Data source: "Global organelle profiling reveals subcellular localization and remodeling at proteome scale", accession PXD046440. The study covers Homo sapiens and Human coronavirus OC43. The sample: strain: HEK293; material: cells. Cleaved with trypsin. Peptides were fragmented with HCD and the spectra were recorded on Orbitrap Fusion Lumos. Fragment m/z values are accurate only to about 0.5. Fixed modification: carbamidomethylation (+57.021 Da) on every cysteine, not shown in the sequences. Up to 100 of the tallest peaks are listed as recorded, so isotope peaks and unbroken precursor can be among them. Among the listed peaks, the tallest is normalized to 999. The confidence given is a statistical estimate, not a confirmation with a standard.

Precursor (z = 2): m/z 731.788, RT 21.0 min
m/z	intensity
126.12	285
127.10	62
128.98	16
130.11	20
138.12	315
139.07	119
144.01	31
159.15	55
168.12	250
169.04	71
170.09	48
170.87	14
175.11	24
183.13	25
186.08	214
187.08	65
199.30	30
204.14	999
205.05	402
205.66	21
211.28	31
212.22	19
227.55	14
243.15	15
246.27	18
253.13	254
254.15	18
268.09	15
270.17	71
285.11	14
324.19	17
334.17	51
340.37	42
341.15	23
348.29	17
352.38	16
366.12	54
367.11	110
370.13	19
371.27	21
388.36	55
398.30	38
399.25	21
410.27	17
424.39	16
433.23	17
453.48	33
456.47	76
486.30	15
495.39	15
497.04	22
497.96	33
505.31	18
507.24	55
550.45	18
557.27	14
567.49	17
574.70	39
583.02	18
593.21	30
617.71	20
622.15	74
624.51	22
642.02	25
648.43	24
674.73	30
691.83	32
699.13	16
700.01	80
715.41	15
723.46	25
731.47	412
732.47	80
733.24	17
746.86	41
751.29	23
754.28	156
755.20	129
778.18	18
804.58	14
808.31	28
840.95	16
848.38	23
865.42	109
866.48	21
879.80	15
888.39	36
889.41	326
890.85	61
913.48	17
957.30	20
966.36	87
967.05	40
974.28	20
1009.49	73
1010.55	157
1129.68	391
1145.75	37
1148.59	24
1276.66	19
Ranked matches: {"WM(+15.99)YTGGEDCTAR": "strong"}
Mods: oxidation on M2; Formula: C60H87N17O22S2; Intensity explained: 14%; Backbone bonds with an ion: 8 of 11; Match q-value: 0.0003; Protein match: Target of rapamycin complex subunit LST8 (MLST8, Q9BVC4); Taxon: Homo sapiens; Neutral mass: 1461.561 Da
Annotation: 175.11 is y1 | 334.17 is b2 | 367.11 is y6-18(2+) | 497.04 is b3 | 507.24 is y4 | 622.15 is y5 | 751.29 is y6 | 808.31 is y7 | 848.38 is y8-17 | 865.42 is y8 | 866.48 is y8 13C | 966.36 is y9 | 1129.68 is y10